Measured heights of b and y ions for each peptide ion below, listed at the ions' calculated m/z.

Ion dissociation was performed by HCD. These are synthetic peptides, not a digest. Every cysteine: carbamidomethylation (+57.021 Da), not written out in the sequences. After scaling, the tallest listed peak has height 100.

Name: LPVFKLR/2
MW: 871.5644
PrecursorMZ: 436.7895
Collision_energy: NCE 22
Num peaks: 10
211.14 8 b2
288.20 2 y2
310.21 3 b3
331.72 6 y5^2+
380.25 100 y6^2+
416.30 4 y3
457.28 1 b4
563.37 15 y4
662.43 21 y5
759.49 11 y6

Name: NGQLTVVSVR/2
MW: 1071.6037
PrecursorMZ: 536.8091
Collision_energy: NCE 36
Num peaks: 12
172.07 17 b2
175.12 24 y1
274.19 5 y2
300.13 40 b3
361.22 25 y3
413.21 7 b4
460.29 43 y4
559.36 39 y5
660.40 100 y6
773.49 87 y7
901.55 9 y8
958.57 6 y9

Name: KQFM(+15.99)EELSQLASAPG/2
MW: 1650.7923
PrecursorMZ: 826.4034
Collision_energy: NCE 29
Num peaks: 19
173.09 100 y2
244.13 9 y3
404.23 1 b3
461.72 6 b7^2+
505.24 4 b8^2+
551.26 2 b4
569.27 13 b9^2+
625.81 15 b10^2+
661.33 4 b11^2+
680.31 2 b5
704.84 3 b12^2+
809.35 7 b6
922.43 12 b7
1009.47 6 b8
1137.52 21 b9
1250.61 5 b10
1321.65 4 b11
1408.68 3 b12
1479.71 14 b13

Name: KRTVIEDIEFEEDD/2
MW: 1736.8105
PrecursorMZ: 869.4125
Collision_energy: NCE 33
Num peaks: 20
134.04 25 y1
249.07 27 y2
378.11 9 y3
421.74 13 b7^2+
478.28 5 b8^2+
485.32 8 b4
542.80 26 b9^2+
598.40 17 b5
616.34 22 b10^2+
654.23 9 y5
680.86 17 b11^2+
727.45 22 b6
745.38 11 b12^2+
802.89 20 b13^2+
842.47 87 b7
955.56 30 b8
1084.60 100 b9
1231.67 24 b10
1360.71 29 b11
1489.75 6 b12

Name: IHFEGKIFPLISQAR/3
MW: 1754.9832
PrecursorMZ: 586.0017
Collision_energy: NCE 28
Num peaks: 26
175.12 3 y1
251.15 78 b2
356.69 3 b6^2+
392.74 68 y7^2+
398.22 13 b3
413.23 5 b7^2+
461.25 33 y4
466.27 23 y8^2+
486.77 22 b8^2+
527.26 5 b4
535.30 10 b9^2+
574.33 50 y5
584.28 3 b5
591.84 15 b10^2+
615.37 13 y11^2+
648.38 5 b11^2+
679.89 12 y12^2+
687.41 20 y6
712.38 13 b6
753.43 100 y13^2+
784.47 90 y7
821.96 3 y14^2+
825.46 8 b7
931.54 23 y8
972.53 15 b8
1044.62 10 y9

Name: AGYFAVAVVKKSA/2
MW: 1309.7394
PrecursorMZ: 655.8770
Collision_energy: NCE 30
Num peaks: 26
129.07 3 b2
177.09 16 y2
292.13 87 b3
305.18 35 y3
351.73 2 y7^2+
401.26 8 y8^2+
433.28 47 y4
436.78 9 y9^2+
439.20 38 b4
510.23 57 b5
510.32 40 y10^2+
532.35 36 y5
567.84 2 b11^2+
591.85 25 y11^2+
609.30 26 b6
611.35 12 b12^2+
620.36 24 y12^2+
631.41 37 y6
680.34 21 b7
702.45 100 y7
779.41 15 b8
801.52 66 y8
872.56 64 y9
878.48 7 b9
1019.62 27 y10
1134.67 5 b11

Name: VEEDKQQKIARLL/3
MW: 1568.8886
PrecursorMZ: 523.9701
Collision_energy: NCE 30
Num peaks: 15
132.10 33 y1
229.12 39 b2
245.19 4 y2
357.26 2 y6^2+
358.16 3 b3
472.32 15 y4
473.19 2 b4
549.36 16 y9^2+
585.41 19 y5
606.87 22 y10^2+
671.40 100 y11^2+
713.50 7 y6
735.92 84 y12^2+
841.56 5 y7
969.62 4 y8

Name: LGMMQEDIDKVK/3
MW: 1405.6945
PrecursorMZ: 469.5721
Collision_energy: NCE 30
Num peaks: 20
147.11 26 y1
171.11 24 b2
246.18 17 y2
301.70 5 y5^2+
302.15 18 b3
359.21 5 y6^2+
374.28 24 y3
433.19 7 b4
487.76 18 y8^2+
489.30 35 y4
553.28 66 y9^2+
561.25 3 b5
602.39 26 y5
618.80 24 y10^2+
647.31 100 y11^2+
717.41 38 y6
805.32 6 b7
846.46 58 y7
974.52 36 y8
1105.56 22 y9

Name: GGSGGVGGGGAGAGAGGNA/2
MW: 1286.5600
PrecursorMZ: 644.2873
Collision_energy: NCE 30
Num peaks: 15
115.05 28 b2
202.08 21 b3
204.10 100 y2
316.13 33 b5
318.14 44 y4
415.19 89 b6
446.20 75 y6
517.24 24 y7
574.26 31 y8
771.34 25 b12
842.38 48 b13
873.38 73 y13
899.40 87 b14
970.43 53 b15
1084.48 34 b17

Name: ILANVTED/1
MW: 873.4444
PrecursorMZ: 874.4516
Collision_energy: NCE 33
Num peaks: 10
227.18 100 b2
263.09 7 y2
298.21 45 b3
364.14 32 y3
412.26 77 b4
463.20 7 y4
511.32 48 b5
577.25 5 y5
612.37 10 b6
741.41 4 b7